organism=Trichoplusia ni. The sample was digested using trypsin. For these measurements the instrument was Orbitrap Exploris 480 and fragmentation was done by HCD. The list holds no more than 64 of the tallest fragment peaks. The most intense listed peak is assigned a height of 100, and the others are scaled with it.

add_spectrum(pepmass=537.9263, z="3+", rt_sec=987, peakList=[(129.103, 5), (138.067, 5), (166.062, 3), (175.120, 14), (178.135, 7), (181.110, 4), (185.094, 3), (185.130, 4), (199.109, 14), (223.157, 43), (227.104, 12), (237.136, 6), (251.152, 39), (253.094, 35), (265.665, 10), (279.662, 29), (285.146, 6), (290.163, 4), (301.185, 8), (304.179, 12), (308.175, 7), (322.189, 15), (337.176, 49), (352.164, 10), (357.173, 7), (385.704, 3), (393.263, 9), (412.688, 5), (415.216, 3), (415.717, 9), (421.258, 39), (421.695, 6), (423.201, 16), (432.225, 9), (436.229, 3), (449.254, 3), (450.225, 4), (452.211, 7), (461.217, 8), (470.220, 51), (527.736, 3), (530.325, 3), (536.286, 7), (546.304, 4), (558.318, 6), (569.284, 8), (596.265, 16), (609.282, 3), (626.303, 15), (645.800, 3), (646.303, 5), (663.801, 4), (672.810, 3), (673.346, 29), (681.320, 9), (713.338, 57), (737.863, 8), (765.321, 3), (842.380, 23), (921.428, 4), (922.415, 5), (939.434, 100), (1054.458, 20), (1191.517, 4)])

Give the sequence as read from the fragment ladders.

Precursor m/z = 537.9263, charge = 3+, neutral mass = 1610.757 Da.

Reading from the C-terminal end, the y series starts at water plus a proton (19.018):
y1 175.120: +156.102 = R
y3 432.225: +257.105 = a gap (could be A + W, or E + Q, in either order)
y4 569.284: +137.059 = H
y5 626.303: +57.019 = G
y6 713.338: +87.035 = S
y7 842.380: +129.042 = E
y8 939.434: +97.054 = P
y9 1054.458: +115.024 = D
y10 1191.517: +137.059 = H
Intact peptide (MH+) less the final y ion: 420.25 = an open gap

The b series goes from the N-terminus, and its starting value is a proton (1.007):
b2 251.152: +250.145 = a gap (could be H + L/I, in either order)
b3 322.189: +71.037 = A
b4 421.258: +99.069 = V
b5 558.318: +137.060 = H
b6 673.346: +115.028 = D

Partial sequence: (250.145 Da)AVHDPESGH(257.105 Da)R.

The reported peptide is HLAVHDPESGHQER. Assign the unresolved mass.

HL accounts for the 250.145 gap (calc. 250.143).
QE accounts for the 257.105 gap (calc. 257.101).
The whole peptide comes to 1610.755 Da, against 1610.757 measured.

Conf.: 99%
Annotated peaks:
175.120,y1+
185.130,int(LA)
199.109,int(PE-CO)
223.157,a2+
227.104,int(PE)
237.136,int(VH)
251.152,b2+
253.094,int(HD)
279.662,b5++
285.146,y4++
304.179,b3-H2O+
308.175,int(AVH)
322.189,b3+
337.176,b6++
352.164,int(VHD)
357.173,y6++
385.704,b7++
393.263,a4+
412.688,y7-H2O++
421.258,b4+
421.695,y7++
423.201,int(AVHD)
432.225,y3+
450.225,b8++
461.217,y8-H2O++
470.220,y8++
527.736,y9++
530.325,a5+
558.318,b5+
569.284,y4+
596.265,y10++
609.282,y5-NH3+
626.303,y5+
645.800,y11++
646.303,b12-NH3++
672.810,y12-NH3++
673.346,b6+
681.320,y12++
713.338,y6+
737.863,y13++
842.380,y7+
921.428,y8-H2O+
922.415,y8-NH3+
939.434,y8+
1054.458,y9+
1191.517,y10+